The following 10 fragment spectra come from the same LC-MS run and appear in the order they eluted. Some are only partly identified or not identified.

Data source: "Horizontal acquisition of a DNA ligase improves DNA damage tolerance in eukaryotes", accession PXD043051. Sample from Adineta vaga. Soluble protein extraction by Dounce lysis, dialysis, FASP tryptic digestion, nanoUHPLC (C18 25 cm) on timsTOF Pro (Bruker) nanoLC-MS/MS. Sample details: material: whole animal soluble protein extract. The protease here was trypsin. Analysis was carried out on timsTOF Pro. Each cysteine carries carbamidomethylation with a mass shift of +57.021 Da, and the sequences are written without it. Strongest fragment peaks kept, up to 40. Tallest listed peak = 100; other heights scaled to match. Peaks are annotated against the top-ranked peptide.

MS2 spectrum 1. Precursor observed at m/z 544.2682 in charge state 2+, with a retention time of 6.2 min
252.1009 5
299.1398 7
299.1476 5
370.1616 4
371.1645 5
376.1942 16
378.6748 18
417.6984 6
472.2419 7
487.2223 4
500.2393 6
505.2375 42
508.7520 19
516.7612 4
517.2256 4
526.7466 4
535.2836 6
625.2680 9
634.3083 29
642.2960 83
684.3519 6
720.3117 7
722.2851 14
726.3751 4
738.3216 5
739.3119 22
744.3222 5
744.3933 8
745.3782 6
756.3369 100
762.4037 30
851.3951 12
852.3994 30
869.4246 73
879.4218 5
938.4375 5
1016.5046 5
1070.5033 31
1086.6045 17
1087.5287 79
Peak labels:
  756.34 y6
  642.30 y5
  1087.53 precursor
  869.42 y7
  505.24 y4
  852.40 y7-NH3
  739.31 y6-NH3
  508.75 y8++
  378.67 y6++
  376.19 y3
  625.27 y5-NH3
  500.24 y8-NH3++
  738.32 y6-H2O
  1016.50 y8
  487.22 y4-H2O
  370.16 y6-NH3++
Top hit: AFLNHENSR
Certainty: very high
Error: +1.1 ppm
Residues the ladder does not order: N7-R9

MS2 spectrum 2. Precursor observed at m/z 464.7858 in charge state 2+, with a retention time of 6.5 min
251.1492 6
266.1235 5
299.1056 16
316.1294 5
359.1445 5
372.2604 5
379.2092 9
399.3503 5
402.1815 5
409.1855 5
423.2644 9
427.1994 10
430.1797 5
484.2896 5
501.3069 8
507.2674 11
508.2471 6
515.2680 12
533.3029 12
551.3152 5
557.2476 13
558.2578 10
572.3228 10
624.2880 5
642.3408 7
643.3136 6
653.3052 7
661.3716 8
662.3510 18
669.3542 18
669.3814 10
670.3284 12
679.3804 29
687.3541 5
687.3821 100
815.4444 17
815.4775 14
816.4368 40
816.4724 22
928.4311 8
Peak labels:
  687.38 y5
  815.48 y6
  572.32 internal KWEK
  669.38 y5-H2O
  501.31 y4
  372.26 y3
Top hit: LKWEKPK
Certainty: moderate
Likely also present: LHQQYLK [z=2] - b2 251.15, b3 379.21, b4 507.27, y4 551.32, b5 670.33, y5 679.38, y6 816.44

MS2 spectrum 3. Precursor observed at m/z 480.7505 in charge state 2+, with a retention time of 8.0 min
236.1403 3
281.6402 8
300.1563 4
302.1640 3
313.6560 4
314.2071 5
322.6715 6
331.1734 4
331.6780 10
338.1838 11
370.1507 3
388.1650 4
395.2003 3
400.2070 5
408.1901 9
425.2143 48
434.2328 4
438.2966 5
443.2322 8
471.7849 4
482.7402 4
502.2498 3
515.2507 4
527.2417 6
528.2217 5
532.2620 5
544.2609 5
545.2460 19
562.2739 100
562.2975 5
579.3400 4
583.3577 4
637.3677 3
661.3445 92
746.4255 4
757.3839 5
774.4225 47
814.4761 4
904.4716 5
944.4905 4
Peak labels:
  562.27 y4
  661.34 y5
  425.21 y3
  774.42 y6
  545.25 y4-NH3
  338.18 y2
  408.19 y3-NH3
  281.64 y4++
  443.23 y7-H2O++
  544.26 y4-H2O
  331.17 y5++
  388.17 internal HSY
  300.16 b3
  370.15 internal HSY-H2O
Top hit: GEIVHSYR
Certainty: high
Error: +4.1 ppm
Residues the ladder does not order: G1-E2, Y7-R8

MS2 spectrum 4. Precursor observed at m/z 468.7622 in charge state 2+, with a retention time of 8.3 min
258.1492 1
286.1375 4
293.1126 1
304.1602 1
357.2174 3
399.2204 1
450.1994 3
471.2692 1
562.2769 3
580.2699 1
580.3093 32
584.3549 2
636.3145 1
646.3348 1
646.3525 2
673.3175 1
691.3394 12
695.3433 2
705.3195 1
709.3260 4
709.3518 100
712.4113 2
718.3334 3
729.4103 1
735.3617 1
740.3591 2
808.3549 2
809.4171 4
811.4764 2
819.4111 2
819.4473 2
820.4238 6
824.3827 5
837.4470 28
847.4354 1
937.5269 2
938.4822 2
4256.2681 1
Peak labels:
  709.35 y5
  580.31 y4
  837.45 y6
  691.34 y5-H2O
  820.42 y6-NH3
  357.22 b3
  293.11 internal EY
  304.16 y2
Top hit: VKEYLER
Certainty: moderate

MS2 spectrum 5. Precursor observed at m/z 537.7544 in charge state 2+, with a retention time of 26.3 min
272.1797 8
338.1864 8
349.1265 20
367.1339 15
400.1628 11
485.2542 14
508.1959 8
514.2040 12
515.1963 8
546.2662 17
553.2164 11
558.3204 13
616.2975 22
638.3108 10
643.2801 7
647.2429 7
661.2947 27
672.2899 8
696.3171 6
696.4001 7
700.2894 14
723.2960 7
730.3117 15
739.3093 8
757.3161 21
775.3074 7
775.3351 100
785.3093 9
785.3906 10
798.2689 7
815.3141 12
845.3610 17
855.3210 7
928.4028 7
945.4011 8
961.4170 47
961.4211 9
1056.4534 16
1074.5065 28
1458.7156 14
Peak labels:
  775.34 y6
  961.42 y7
  1074.51 precursor
  661.29 y5
  757.32 y6-H2O
  546.27 y4
  367.13 internal NDH
  514.20 internal NDHF
  400.16 internal DHF
  553.22 internal WNDH
  272.18 a2
  928.40 b7
  643.28 y5-H2O
Top hit: LWNDHFDK
Certainty: high
Error: +1.1 ppm
Residues the ladder does not order: H5-D7

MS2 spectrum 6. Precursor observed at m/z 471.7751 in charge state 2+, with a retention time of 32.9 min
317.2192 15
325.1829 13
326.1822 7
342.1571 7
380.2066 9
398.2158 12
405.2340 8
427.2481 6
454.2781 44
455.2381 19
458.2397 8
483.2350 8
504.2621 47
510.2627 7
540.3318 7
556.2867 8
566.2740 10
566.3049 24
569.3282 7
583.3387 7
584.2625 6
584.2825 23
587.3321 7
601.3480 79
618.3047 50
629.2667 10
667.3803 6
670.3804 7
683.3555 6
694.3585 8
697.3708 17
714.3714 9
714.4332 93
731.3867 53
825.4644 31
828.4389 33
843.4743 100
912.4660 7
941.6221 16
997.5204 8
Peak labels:
  843.47 y7
  714.43 y6
  601.35 y5
  454.28 y4
  825.46 y7-H2O
  455.24 internal IFHG
  317.22 y3
  342.16 internal FHG
  683.36 b6
Top hit: VEIFHGLK
Certainty: very high
Error: +2.3 ppm
Residues the ladder does not order: L7-K8

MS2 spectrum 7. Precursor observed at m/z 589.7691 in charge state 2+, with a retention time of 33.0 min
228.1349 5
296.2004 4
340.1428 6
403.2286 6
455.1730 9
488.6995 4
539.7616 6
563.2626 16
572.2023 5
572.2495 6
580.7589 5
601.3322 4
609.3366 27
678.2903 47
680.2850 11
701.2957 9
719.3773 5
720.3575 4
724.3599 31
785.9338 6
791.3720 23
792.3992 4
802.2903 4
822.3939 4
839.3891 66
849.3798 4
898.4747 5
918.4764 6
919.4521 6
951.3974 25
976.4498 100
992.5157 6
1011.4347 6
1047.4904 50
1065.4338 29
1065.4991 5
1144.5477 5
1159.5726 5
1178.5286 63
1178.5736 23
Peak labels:
  1178.53 precursor
  678.29 y5
  1065.43 y8
  951.40 y7
  791.37 y6
  563.26 y4
  403.23 y3
  228.13 b2
  580.76 precursor-H2O++
Top hit: INCIDCLDR
Certainty: very high
Error: +1.4 ppm
Residues the ladder does not order: L7-R9

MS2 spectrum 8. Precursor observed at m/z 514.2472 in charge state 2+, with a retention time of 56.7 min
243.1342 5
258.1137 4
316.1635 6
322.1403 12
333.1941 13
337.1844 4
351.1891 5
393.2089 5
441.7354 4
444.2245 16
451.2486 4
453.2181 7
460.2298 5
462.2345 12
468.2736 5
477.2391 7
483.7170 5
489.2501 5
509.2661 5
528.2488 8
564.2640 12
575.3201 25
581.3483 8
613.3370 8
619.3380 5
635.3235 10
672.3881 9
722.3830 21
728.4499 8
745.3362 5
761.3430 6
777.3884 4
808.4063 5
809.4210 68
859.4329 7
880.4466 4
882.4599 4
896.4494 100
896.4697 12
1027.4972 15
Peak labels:
  896.45 y7
  809.42 y6
  575.32 y4
  722.38 y5
  444.22 y3-H2O
  1027.50 precursor
  333.19 y2
  322.14 internal SSF
  462.23 y3
  316.16 y2-NH3
  243.13 internal LE
Top hit: MSSFLEWK
Certainty: very high
Error: -4.5 ppm
Residues the ladder does not order: W7-K8

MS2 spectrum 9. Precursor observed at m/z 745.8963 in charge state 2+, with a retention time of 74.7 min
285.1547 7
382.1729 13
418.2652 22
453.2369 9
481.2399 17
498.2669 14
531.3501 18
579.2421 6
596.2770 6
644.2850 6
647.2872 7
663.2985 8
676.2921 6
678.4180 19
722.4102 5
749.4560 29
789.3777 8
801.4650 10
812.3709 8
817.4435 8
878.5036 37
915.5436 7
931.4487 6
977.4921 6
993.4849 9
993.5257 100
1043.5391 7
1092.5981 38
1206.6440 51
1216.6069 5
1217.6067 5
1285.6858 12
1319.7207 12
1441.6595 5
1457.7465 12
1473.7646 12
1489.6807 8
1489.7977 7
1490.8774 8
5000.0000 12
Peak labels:
  993.53 y9
  1206.64 y11
  1092.60 y10
  878.50 y8
  749.46 y7
  418.27 y4
  678.42 y6
  531.35 y5
  481.24 b5-NH3
  498.27 b5
  382.17 b4-NH3
  1319.72 y12
  285.15 b3
Top hit: GNINVDEAFLSLAK
Certainty: very high
Error: +0.3 ppm
Residues the ladder does not order: G1-N2, S11-K14

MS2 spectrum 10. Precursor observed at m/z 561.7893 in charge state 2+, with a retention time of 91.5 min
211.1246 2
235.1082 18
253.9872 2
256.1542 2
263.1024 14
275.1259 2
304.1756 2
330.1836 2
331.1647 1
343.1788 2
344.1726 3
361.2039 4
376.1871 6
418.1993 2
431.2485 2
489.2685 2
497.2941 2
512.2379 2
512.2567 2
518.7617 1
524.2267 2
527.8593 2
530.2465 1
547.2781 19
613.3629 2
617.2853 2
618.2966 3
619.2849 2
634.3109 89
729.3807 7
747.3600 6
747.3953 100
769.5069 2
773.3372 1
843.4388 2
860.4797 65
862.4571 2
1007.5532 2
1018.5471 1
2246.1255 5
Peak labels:
  747.40 y5
  634.31 y4
  860.48 y6
  547.28 y3
  235.11 a2
  263.10 b2
  729.38 y5-H2O
  376.19 b3
  344.17 y2-NH3
  617.29 y4-NH3
  1007.55 y7
  489.27 b4
  530.25 y3-NH3
Top hit: DFLLSWWR
Certainty: very high
Error: -1.6 ppm
Residues the ladder does not order: W6-R8